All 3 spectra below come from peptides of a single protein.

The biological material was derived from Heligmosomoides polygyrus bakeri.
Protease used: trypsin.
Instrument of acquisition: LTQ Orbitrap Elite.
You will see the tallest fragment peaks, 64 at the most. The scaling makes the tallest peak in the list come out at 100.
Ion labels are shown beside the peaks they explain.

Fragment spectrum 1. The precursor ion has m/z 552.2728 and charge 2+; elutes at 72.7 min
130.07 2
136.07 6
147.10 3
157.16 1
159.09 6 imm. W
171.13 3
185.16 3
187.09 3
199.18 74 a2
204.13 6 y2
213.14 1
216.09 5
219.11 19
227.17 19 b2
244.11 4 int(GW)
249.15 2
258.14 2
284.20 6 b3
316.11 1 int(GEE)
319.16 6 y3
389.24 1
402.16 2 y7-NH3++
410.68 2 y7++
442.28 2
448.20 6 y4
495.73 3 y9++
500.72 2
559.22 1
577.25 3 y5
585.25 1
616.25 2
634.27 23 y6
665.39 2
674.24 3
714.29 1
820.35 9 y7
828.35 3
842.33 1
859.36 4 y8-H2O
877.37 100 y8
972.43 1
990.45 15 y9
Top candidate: IIGWGEEDGK
Est. probability: 0.99
Competing matches: none in contention

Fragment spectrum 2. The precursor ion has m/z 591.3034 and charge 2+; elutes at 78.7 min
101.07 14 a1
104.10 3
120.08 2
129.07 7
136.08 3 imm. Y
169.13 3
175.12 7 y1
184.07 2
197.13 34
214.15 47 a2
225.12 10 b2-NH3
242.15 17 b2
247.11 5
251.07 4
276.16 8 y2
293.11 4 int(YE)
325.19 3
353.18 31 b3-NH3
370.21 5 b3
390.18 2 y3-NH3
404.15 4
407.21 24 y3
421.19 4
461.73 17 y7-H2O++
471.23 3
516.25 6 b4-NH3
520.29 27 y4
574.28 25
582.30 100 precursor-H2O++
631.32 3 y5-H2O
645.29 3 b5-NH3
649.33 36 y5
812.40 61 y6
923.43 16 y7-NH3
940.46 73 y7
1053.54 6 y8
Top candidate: QIQYEIMTR
Est. probability: 0.99
Competing matches: none in contention

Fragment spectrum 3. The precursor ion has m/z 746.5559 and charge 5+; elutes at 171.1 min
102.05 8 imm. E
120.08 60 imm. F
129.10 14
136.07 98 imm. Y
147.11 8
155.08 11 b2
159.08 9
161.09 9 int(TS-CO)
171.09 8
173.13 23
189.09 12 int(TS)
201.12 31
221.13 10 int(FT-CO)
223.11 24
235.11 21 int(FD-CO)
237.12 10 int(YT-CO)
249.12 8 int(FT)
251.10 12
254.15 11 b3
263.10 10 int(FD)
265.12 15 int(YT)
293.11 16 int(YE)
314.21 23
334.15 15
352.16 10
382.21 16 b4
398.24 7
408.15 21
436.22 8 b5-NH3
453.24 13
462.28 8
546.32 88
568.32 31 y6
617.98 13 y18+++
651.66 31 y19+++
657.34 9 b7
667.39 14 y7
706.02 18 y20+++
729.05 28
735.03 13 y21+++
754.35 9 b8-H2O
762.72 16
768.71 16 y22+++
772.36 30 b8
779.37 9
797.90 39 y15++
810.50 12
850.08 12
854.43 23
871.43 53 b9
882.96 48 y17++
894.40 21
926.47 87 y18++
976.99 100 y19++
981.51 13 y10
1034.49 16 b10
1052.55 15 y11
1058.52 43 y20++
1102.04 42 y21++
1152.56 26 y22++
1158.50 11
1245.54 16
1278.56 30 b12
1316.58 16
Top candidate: GPVQAGFDVYEDFTSYTSGIYEHLAGEQVGGHAVK
Est. probability: 0.99
Competing matches: none in contention

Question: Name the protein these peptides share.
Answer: Pept_C1 domain-containing protein (HPBE_LOCUS12102, A0A183FV18).

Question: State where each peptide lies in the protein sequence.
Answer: QIQYEIMTR (65-73), GPVQAGFDVYEDFTSYTSGIYEHLAGEQVGGHAVK (74-108), IIGWGEEDGK (109-118).

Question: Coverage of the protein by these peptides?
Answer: 54 of 160 residues; coverage 34%.